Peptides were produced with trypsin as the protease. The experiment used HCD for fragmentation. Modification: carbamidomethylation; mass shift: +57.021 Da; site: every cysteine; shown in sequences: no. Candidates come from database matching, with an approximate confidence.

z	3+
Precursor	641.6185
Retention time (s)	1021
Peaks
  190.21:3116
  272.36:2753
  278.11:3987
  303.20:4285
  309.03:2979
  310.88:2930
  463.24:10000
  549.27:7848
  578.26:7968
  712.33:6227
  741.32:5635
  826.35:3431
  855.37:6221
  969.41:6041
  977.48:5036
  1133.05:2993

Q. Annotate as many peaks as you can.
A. {"int YN": 278.11, "y_3": 303.20, "y_4": 463.24, "b_4": 549.27, "y_5": 578.26, "b_5": 712.33, "y_6": 741.32, "y_7": 855.37, "y_8": 969.41}

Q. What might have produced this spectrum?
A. KQEYYNQNNYDCGVK 0.99